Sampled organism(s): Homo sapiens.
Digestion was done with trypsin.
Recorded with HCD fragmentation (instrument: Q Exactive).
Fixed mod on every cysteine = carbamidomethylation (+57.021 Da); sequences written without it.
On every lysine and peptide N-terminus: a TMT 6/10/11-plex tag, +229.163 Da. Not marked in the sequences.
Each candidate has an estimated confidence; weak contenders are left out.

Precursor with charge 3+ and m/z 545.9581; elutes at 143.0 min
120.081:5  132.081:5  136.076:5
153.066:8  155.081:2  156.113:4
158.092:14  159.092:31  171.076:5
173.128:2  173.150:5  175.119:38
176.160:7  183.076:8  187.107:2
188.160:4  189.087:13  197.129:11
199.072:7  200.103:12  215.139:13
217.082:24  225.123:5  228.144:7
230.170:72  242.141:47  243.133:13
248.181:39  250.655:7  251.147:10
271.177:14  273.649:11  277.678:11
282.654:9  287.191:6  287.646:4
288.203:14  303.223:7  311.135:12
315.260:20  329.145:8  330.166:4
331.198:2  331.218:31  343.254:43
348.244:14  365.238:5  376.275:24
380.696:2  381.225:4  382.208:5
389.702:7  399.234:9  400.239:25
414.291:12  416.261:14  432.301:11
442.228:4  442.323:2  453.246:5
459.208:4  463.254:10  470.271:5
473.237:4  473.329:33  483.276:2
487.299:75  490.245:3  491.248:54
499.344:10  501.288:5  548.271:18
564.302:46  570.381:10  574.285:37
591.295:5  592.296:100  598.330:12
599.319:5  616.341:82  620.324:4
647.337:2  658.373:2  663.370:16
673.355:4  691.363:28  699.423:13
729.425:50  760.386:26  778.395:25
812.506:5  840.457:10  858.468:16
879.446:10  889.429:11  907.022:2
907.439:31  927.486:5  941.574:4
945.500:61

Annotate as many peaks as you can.
175.119  y1
288.203  y2
416.261  y3
487.299  y4
616.341  y5
729.425  y6
858.468  y7
945.500  y8
331.218  b1
491.248  b2
592.296  b3
691.363  b4
778.395  b5
907.439  b6
158.092  y1-NH3
271.177  y2-NH3
399.234  y3-NH3
470.271  y4-NH3
598.330  y5-H2O
599.319  y5-NH3
840.457  y7-H2O
927.486  y8-H2O
473.237  b2-H2O
574.285  b3-H2O
673.355  b4-H2O
760.386  b5-H2O
889.429  b6-H2O
303.223  a1
463.254  a2
564.302  a3
663.370  a4
879.446  a6
187.107  internal VS
189.087  internal SE-CO
199.072  internal SE-H2O
200.103  internal AQ
215.139  internal EL-CO
217.082  internal SE
225.123  internal EL-H2O
243.133  internal EL
311.135  internal EAQ-H2O
329.145  internal EAQ
330.166  internal SEL
442.228  internal LEAQ
459.208  internal SELE
230.170  whole tag

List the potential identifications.
TCTVSELEAQLR
Probability: 0.99

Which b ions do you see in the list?
b1, b2, b3, b4, b5 and b6.

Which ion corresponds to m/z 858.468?
m/z 858.468 = y7; the last 7 residues (ELEAQLR), charge 1+.

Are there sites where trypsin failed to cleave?
None present.

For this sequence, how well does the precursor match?
The theoretical m/z is 545.9573, which gives an error of +1.5 ppm.